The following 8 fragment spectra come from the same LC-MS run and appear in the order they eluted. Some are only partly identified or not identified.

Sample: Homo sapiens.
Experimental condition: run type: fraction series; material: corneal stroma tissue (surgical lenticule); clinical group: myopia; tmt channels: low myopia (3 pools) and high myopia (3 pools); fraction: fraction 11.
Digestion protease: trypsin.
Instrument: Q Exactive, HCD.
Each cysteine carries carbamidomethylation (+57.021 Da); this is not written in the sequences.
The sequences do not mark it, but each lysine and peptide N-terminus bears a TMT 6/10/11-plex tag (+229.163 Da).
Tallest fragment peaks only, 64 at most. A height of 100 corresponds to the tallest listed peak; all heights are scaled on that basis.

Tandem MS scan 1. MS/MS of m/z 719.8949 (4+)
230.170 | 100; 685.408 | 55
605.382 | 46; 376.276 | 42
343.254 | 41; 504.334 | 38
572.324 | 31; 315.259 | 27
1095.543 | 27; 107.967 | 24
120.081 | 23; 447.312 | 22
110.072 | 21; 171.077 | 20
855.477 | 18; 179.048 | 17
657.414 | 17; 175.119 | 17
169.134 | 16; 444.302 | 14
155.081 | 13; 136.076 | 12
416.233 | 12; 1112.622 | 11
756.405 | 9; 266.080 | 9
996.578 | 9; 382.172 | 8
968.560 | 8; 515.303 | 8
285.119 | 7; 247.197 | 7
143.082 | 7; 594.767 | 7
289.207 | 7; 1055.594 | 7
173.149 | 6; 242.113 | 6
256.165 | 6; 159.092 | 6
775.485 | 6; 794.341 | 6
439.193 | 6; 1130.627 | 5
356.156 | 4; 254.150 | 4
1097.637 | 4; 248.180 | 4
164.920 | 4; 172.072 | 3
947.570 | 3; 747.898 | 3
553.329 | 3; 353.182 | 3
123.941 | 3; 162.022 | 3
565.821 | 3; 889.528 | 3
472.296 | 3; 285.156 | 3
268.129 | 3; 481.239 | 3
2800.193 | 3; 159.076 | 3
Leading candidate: GEVGLP(ox)GLSGPVGPP(ox)GNP(ox)GANGLTGAK (0.70); else none of these (0.30)
Annotation: 376.276 is y1, 447.312 is y2, 504.334 is y3, 605.382 is y4, 775.485 is y6, 889.528 is y7, 1130.627 is y10, 565.821 is y10 2+, 756.405 is y14 2+, 416.233 is b2, 515.303 is b3, 572.324 is b4, 685.408 is b5, 855.477 is b7, 968.560 is b8, 1055.594 is b9, 1112.622 is b10, 657.414 is a5, 242.113 is int. SGP, 254.150 is int. GPV, 268.129 is int. GPP(ox), 285.119 is int. P(ox)GN, 285.156 is int. NGL, 356.156 is int. NP(ox)GA, 382.172 is int. PP(ox)GN, 230.170 is tag ion

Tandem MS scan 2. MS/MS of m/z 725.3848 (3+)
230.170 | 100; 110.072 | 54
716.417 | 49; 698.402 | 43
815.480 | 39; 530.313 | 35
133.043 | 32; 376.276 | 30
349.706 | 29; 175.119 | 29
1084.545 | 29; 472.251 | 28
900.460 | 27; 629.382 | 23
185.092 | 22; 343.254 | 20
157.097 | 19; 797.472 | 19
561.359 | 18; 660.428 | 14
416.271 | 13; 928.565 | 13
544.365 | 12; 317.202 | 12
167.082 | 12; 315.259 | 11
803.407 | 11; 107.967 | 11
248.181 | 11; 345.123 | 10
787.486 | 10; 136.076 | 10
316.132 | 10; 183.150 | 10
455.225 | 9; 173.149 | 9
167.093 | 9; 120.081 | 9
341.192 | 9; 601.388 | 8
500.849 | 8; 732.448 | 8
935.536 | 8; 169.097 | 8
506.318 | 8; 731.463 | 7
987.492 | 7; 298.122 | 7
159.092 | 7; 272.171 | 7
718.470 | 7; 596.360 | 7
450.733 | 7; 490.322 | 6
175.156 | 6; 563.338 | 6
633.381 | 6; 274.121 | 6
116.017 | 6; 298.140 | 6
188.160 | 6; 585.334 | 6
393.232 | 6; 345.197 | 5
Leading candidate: SVNVSVICPSPSMLPAER as its M+2 isotope (0.99)
Monoisotopic mass: 2171.1282 Da; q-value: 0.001; Source protein: Keratocan (KERA, O60938); Location: 296-313; Organism: Homo sapiens
Annotation: 175.119 is y1, 472.251 is y4, 585.334 is y5, 803.407 is y7, 900.460 is y8, 450.733 is y8 2+, 987.492 is y9, 1084.545 is y10, 317.202 is b1, 416.271 is b2, 530.313 is b3, 629.382 is b4, 716.417 is b5, 815.480 is b6, 928.565 is b7, 455.225 is y4-NH3, 698.402 is b5-H2O, 797.472 is b6-H2O, 601.388 is a4, 787.486 is a6, 298.122 is int. PSM-H2O, 298.140 is int. PAE, 316.132 is int. PSM, 345.123 is int. CPS, 133.043 is imm. C(cam), 230.170 is tag ion

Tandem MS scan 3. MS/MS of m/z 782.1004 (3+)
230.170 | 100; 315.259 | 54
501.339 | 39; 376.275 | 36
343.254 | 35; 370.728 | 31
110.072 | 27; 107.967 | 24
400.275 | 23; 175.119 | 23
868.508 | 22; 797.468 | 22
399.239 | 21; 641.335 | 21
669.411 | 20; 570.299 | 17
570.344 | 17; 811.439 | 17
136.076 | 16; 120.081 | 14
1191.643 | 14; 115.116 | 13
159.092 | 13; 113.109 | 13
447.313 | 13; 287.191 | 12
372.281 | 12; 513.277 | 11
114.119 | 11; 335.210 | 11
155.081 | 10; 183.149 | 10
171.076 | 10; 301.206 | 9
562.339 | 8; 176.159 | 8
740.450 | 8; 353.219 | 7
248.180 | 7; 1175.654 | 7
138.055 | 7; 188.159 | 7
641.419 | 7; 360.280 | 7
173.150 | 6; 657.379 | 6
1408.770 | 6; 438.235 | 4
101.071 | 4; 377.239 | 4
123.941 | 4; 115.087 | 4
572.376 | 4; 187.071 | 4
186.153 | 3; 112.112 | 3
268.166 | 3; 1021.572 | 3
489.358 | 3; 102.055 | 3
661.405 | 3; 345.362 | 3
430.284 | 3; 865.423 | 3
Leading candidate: GLP(ox)GVAGAVGEP(ox)GPLGIAGPP(ox)GAR (0.70); else none of these (0.30)
Annotation: 175.119 is y1, 513.277 is y5, 570.299 is y6, 641.335 is y7, 811.439 is y9, 1021.572 is y11, 1191.643 is y13, 287.191 is b1, 400.275 is b2, 570.344 is b4, 669.411 is b5, 740.450 is b6, 797.468 is b7, 868.508 is b8, 372.281 is a2, 641.419 is a5, 268.166 is int. GPL, 438.235 is int. P(ox)GPLG, 102.055 is imm. E, 230.170 is tag ion

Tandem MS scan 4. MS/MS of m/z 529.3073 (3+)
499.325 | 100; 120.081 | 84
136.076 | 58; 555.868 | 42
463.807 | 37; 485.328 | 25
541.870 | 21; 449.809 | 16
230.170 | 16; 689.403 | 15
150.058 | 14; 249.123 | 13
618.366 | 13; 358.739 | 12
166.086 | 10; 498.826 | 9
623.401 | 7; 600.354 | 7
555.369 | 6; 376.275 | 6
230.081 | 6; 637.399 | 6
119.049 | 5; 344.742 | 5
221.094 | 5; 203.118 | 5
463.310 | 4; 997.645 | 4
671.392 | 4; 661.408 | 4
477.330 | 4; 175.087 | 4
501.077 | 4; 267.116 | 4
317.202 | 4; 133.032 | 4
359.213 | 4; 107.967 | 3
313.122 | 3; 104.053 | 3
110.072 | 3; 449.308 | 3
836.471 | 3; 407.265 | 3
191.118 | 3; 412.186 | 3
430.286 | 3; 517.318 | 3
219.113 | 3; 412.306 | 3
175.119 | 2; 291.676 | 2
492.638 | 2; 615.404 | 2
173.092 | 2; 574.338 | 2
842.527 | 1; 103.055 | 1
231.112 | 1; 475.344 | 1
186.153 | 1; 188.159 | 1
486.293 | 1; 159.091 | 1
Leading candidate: EKPLALYM(ox)F (0.99)
Monoisotopic mass: 1584.8991 Da; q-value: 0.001; Source protein: Aldehyde dehydrogenase, dimeric NADP-preferring (ALDH3A1, P30838); Location: 359-367; Organism: Homo sapiens
Annotation: 166.086 is y1, 313.122 is y2, 359.213 is b1, 358.739 is b2 2+, 407.265 is b3 2+, 463.807 is b4 2+, 997.645 is b5, 499.325 is b5 2+, 555.868 is b6 2+, 637.399 is b7 2+, 249.123 is y2-CH4SO, 412.186 is y3-CH4SO, 104.053 is imm. M, 120.081 is imm. F, 136.076 is imm. Y, 230.170 is tag ion

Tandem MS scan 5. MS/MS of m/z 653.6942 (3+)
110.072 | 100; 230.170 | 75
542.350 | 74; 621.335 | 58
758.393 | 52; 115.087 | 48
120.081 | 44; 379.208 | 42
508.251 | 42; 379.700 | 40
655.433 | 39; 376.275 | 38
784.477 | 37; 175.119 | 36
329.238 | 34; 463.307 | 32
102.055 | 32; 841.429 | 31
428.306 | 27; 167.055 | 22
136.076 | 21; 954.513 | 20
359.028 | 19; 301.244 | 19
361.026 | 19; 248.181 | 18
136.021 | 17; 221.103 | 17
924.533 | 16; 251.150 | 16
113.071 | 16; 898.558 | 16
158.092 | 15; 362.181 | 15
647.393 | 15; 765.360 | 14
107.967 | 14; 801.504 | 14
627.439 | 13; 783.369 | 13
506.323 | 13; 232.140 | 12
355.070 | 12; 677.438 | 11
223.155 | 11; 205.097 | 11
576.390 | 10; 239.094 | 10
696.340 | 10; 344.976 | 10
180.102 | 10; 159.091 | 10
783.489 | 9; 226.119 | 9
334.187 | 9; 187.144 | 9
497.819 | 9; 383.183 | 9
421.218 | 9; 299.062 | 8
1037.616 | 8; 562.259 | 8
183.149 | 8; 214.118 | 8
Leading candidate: VVNLERLM(ox)HLEFGR as its M+1 isotope (0.85); else none of these (0.15)
Monoisotopic mass: 1957.0770 Da; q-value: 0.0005; Source protein: Collagen alpha-3(VI) chain (COL6A3, P12111); Location: 1985-1998; Organism: Homo sapiens
Annotation: 175.119 is y1, 232.140 is y2, 379.208 is y3, 508.251 is y4, 621.335 is y5, 758.393 is y6, 379.700 is y6 2+, 329.238 is b1, 428.306 is b2, 542.350 is b3, 655.433 is b4, 784.477 is b5, 158.092 is y1-NH3, 362.181 is y3-NH3, 841.429 is y7-CH4SO, 954.513 is y8-CH4SO, 301.244 is a1, 627.439 is a4, 205.097 is int. FG, 214.118 is int. VN, 223.155 is int. HL-CO, 251.150 is int. HL, 102.055 is imm. E, 110.072 is imm. H, 120.081 is imm. F, 230.170 is tag ion

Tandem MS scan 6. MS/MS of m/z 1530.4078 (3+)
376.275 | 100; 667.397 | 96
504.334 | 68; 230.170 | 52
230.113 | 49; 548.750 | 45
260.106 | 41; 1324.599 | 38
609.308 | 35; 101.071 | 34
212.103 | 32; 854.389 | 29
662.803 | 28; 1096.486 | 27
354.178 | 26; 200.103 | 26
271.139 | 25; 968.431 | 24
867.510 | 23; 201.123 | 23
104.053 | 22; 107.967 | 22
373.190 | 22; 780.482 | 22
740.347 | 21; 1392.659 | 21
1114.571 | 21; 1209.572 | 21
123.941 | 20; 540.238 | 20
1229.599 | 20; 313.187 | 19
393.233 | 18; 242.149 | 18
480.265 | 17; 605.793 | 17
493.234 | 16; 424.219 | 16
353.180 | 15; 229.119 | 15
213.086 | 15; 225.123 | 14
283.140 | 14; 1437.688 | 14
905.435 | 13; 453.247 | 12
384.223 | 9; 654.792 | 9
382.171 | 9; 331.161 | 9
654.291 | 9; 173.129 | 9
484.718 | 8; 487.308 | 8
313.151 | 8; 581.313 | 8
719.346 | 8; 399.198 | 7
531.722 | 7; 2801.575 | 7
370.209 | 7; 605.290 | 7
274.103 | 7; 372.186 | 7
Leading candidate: YSEMNNQIDIMQLQAAQTVTQTSADAIYDCSSLYQK as its M+2 isotope (0.90)
Monoisotopic mass: 4586.2021 Da; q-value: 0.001; Source protein: Angiopoietin-related protein 7 (ANGPTL7, O43827); Location: 102-137; Organism: Homo sapiens
Annotation: 376.275 is y1, 504.334 is y2, 667.397 is y3, 780.482 is y4, 867.510 is y5, 1114.571 is y7, 1229.599 is y8, 1392.659 is y9, 393.233 is b1, 480.265 is b2, 609.308 is b3, 740.347 is b4, 854.389 is b5, 968.431 is b6, 1096.486 is b7, 1209.572 is b8, 1324.599 is b9, 1437.688 is b10, 487.308 is y2-NH3, 581.313 is a3, 173.129 is int. TV-CO, 200.103 is int. QA, 201.123 is int. TV, 212.103 is int. QT-H2O, 229.119 is int. ID, 230.113 is int. QT, 242.149 is int. QI, 260.106 is int. MQ, 271.139 is int. QAA, 274.103 is int. SAD, 313.151 is int. TQT-H2O, 313.187 is int. LQA, 331.161 is int. TQT, 370.209 is int. QLQ, 372.186 is int. AAQT, 373.190 is int. IMQ, 384.223 is int. LQAA, 399.198 is int. QAAQ, 101.071 is imm. Q, 104.053 is imm. M, 230.170 is tag ion

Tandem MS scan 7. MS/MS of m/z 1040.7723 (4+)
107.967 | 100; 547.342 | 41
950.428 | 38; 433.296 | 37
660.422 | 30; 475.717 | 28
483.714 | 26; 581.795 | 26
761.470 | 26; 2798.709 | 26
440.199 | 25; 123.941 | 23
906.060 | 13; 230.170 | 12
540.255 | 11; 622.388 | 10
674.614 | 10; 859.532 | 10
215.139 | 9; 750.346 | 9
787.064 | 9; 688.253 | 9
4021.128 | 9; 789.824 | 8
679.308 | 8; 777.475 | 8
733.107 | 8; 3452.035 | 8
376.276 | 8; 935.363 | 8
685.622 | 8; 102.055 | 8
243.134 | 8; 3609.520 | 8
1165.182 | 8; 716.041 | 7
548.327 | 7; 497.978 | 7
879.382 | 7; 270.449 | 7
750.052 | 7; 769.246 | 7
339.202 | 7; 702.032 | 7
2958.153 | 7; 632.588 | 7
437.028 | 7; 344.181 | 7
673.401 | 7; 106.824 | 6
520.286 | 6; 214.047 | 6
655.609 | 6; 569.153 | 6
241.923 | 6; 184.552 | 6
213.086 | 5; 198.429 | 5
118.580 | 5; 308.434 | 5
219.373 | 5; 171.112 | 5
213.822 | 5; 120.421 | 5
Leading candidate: SAMCAEAIVAGLSVETLEGTTLEVGCSGDM(ox)LTINGK as its M+1 isotope (0.90)
Monoisotopic mass: 4158.0610 Da; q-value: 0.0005; Source protein: Transforming growth factor-beta-induced protein ig-h3 (TGFBI, Q15582); Location: 314-349; Organism: Homo sapiens
Annotation: 376.276 is y1, 433.296 is y2, 547.342 is y3, 660.422 is y4, 761.470 is y5, 679.308 is b4, 750.346 is b5, 879.382 is b6, 950.428 is b7, 344.181 is int. ETL, 102.055 is imm. E, 230.170 is tag ion

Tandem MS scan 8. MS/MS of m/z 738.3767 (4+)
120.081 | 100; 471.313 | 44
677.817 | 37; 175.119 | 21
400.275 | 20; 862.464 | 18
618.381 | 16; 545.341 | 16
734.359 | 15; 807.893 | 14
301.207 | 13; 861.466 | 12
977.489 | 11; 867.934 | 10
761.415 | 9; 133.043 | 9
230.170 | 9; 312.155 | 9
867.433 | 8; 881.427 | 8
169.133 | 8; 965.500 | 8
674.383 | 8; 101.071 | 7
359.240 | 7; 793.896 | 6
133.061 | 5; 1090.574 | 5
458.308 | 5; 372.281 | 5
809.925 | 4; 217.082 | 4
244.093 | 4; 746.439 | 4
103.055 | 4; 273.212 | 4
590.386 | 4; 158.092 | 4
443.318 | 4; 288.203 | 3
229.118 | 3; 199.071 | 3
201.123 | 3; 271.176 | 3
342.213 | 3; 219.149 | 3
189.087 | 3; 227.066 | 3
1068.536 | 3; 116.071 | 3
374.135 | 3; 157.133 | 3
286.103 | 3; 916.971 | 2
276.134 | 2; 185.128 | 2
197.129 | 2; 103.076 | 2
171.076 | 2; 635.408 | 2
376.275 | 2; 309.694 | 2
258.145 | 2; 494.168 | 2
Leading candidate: AVAFQDCPVDLFFVLDTSESVALR plus a sodium ion in place of a proton (+21.982 Da), site not determined (0.90)
Source protein: Collagen alpha-1(VI) chain (COL6A1, P12109); Location: 28-51; Organism: Homo sapiens
Annotation: 175.119 is y1, 288.203 is y2, 359.240 is y3, 458.308 is y4, 545.341 is y5, 674.383 is y6, 761.415 is y7, 862.464 is y8, 977.489 is y9, 1090.574 is y10, 867.433 is y15 2+, 916.971 is y16 2+, 965.500 is y17 2+, 301.207 is b1, 400.275 is b2, 471.313 is b3, 618.381 is b4, 746.439 is b5, 861.466 is b6, 158.092 is y1-NH3, 271.176 is y2-NH3, 342.213 is y3-NH3, 273.212 is a1, 372.281 is a2, 443.318 is a3, 590.386 is a4, 157.133 is int. AL-CO, 169.133 is int. PV-CO, 171.076 is int. TS-H2O, 185.128 is int. AL, 189.087 is int. TS, 197.129 is int. PV, 199.071 is int. DT-H2O, 201.123 is int. LD-CO, 217.082 is int. DT, 229.118 is int. LD, 244.093 is int. QD, 258.145 is int. SVA, 276.134 is int. FQ, 494.168 is int. CPVD(na), 101.071 is imm. Q, 120.081 is imm. F, 133.043 is imm. C(cam), 230.170 is tag ion, 867.934 is y15 2+ 13C